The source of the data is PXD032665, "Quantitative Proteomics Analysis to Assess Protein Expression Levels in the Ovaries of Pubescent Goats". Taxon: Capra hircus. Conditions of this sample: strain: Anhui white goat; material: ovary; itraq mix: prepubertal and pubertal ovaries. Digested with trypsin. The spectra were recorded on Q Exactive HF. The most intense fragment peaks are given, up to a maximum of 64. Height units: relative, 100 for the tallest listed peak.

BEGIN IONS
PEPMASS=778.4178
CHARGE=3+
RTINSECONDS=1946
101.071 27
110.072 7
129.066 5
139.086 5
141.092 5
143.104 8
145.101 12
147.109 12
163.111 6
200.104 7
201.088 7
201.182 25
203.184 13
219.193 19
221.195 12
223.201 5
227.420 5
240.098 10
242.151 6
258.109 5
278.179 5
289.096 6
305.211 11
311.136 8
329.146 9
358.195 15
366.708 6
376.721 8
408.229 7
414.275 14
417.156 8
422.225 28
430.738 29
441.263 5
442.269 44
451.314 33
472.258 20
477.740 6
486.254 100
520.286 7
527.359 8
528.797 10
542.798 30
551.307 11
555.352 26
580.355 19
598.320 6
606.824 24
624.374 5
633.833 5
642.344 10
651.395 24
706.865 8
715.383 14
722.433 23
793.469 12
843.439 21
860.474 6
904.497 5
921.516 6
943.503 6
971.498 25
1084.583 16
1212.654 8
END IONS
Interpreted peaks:
y1 +K[+304.2054]	451.314
y2 +E	580.355
y3 +A	651.395
y4 +A	722.433
y5 +A	793.469
b1 +[+304.2054]-H	442.269
b2 +L	555.352
b2^2+	278.179
b3 +C[+57.0215]	715.383
b3^2+	358.195
b4 +Q	843.439
b4^2+	422.225
b5 +Q	971.498
b5^2+	486.254
b6 +L	1084.583
b6^2+	542.798
b7 +Q	1212.654
b7^2+	606.824
b8^2+ +A	642.344
b9^2+ +E	706.865
y6-17	904.497
b5-17^2+	477.740
b8-17^2+	633.833
a1	414.275
a2	527.359
a5	943.503
int. QA	200.104
int. AE	201.088
int. EQ-18	240.098
int. QL	242.151
int. EQ	258.109
int. C[+57.0215]Q	289.096
int. QAE-18	311.136
int. QAE	329.146
int. C[+57.0215]QQ	417.156
Q immonium	101.071
H immonium	110.072
whole tag	305.211
Top hit: [+304.2054]-HLC[+57.0215]QQLQAEQAAAEK[+304.2054] [near certain, 99%]
Mods: an iTRAQ 8-plex tag on the N-terminus, carbamidomethylation on C3 and an iTRAQ 8-plex tag on K15
Molecular formula: C85[13C]14H165N29[15N]2O31S
Bonds covered: 14 of 14
Order taken from the database: none